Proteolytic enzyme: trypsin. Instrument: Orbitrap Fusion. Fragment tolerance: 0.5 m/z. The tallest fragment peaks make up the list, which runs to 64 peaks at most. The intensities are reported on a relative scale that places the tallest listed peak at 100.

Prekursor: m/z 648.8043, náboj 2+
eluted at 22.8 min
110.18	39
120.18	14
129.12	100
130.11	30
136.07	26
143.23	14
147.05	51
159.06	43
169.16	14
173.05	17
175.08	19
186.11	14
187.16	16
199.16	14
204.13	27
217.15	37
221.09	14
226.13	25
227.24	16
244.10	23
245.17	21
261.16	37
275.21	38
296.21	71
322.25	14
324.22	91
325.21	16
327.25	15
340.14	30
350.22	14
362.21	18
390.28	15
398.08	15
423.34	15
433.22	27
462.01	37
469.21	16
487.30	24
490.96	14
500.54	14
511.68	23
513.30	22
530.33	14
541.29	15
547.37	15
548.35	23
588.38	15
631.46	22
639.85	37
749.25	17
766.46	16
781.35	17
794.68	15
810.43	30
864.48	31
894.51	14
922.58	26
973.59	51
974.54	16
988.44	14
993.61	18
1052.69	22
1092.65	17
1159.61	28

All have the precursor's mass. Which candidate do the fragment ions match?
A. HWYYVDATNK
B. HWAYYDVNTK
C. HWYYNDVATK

A

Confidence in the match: almost certain, 99%
Fragment annotation:
  129.12 y1-H2O
  324.22 b2
  296.21 a2
  147.05 y1
  973.59 y8
  159.06 imm. W
  639.85 p-H2O(2+)
  261.16 y2
  864.48 b6
  810.43 y7
  1159.61 y9
  433.22 y4
  136.07 imm. Y
  487.30 b3
  244.10 y2-NH3
  548.35 y5
  362.21 y3
  749.25 b5
  469.21 b3-H2O
  974.54 y8 isotope
  530.33 y5-H2O